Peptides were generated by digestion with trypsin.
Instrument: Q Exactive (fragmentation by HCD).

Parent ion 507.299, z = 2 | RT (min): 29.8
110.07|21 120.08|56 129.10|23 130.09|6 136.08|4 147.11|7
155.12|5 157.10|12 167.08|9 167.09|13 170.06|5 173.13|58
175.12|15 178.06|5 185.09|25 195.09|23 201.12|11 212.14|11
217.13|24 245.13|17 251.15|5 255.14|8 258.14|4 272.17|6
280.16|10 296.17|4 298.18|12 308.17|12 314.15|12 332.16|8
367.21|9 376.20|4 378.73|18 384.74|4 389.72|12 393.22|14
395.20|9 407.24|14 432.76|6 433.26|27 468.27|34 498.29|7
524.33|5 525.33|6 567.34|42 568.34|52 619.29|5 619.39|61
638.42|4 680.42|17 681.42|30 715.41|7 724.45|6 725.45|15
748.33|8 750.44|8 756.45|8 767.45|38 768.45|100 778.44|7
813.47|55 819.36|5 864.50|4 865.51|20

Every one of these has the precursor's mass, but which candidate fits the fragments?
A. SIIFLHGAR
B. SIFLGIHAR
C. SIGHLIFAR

Answer: C, SIGHLIFAR. Compare the matched b and y ions: 5 for A, 5 for B and 10 for C.

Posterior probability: 0.99
Peak assignments:
y5: 619.39
a2: 173.13
immonium F: 120.08
y7: 813.47
int. GH: 195.09
immonium H: 110.07
y6^2: 378.73
y1: 175.12
y7^2: 407.24
y3: 393.22
int. GH-CO: 167.09
int. IGH: 308.17
b2: 201.12
a4: 367.21
b4: 395.20
y6: 756.45
parent-H2O^2: 498.29
int. HL: 251.15
b3: 258.14
y3-NH3: 376.20